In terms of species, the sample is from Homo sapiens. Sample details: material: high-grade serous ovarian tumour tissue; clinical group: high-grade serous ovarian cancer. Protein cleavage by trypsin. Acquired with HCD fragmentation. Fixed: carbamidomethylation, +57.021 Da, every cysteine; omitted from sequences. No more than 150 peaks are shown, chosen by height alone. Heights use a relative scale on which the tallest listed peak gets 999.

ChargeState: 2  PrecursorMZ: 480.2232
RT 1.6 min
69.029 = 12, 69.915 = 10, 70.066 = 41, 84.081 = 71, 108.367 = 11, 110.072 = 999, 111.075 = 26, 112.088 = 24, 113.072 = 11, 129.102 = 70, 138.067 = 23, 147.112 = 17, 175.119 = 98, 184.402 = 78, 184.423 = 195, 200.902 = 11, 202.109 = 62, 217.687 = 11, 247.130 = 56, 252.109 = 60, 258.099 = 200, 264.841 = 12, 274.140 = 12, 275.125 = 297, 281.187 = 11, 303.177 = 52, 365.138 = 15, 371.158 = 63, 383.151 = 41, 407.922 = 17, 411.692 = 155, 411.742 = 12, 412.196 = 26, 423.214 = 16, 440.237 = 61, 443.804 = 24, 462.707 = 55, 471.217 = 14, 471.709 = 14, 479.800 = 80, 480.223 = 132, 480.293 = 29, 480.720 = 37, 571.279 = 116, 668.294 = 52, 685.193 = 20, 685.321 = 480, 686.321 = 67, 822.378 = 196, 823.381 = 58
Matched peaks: 110.072 (imm(H)), 111.075 (imm(H) isotope), 112.088 (imm(R-NH3)), 175.119 (y_1), 247.130 (a_2), 252.109 (int. HN), 275.125 (b_2), 303.177 (y_2), 371.158 (b_3-H2O), 383.151 (int. HNM), 411.692 (y_6 2+), 412.196 (y_6 2+ isotope), 423.214 (y_3-NH3), 440.237 (y_3), 471.217 (prec-H2O 2+), 471.709 (prec-NH3 2+), 480.223 (prec 2+), 480.720 (prec 2+ isotope), 571.279 (y_4), 668.294 (y_5-NH3), 685.321 (y_5), 686.321 (y_5 isotope), 822.378 (y_6), 823.381 (y_6 isotope)
Best candidate: HHNMHQR, probability 99%
Modifications: none
Formula: C38H58N18O10S
Mass error: +1.5 ppm
Bond coverage: 6 of 6
Protein's organism: Homo sapiens
Residues whose order the peaks leave open: none